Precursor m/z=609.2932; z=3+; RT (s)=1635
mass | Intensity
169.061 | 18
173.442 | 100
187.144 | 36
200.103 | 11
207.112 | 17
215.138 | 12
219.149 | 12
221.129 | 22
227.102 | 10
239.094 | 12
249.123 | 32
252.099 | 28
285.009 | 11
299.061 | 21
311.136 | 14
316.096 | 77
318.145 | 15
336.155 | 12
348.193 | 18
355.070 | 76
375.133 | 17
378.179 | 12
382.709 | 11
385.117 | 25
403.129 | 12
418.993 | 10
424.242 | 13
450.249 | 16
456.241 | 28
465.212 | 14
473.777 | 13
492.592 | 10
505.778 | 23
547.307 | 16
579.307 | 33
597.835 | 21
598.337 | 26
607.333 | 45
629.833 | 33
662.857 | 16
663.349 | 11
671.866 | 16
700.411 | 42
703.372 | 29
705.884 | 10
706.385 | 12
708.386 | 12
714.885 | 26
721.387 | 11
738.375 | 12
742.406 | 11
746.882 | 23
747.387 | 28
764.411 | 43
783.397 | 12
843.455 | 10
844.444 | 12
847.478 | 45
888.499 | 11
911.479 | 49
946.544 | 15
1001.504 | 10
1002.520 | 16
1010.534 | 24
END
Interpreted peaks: 169.061 b2-H2O; 316.096 b3-H2O; 318.145 int. SFT-H2O; 336.155 int. SFT; 348.193 int. TFV; 382.709 y6^2; 403.129 b4-H2O; 424.242 y7-CH4SO^2; 450.249 y3; 456.241 y7^2; 473.777 y8-CH4SO^2; 505.778 y8^2; 547.307 y9-CH4SO^2; 579.307 y9^2; 597.835 y10-CH4SO^2; 598.337 y10-CH4SO^2 13C; 629.833 y10^2; 700.411 y6-CH4SO; 703.372 y11^2; 714.885 y12-CH4SO^2; 738.375 y12-NH3^2; 746.882 y12^2; 747.387 y6-NH3; 764.411 y6; 847.478 y7-CH4SO; 911.479 y7; 946.544 y8-CH4SO; 1010.534 y8
Rank 1: EGM(+15.99)SFTFVFGKEM(+15.99)RK
Assignment confidence: near certain
Runners-up: none in contention
Mods: oxidation on M3 and oxidation on M13
Precursor neutral mass: 1824.858 Da
Order taken from the database: E1-M3, G10-E12, M13-K15

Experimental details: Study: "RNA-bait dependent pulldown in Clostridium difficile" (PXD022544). organism=Clostridioides difficile 630. The sample: strain: 630; material: cell lysate; extract: RNA-bait pull-down eluate (streptavidin beads). Protease for the digest: trypsin. Tandem mass spectra were obtained on Orbitrap Fusion by means of HCD fragmentation.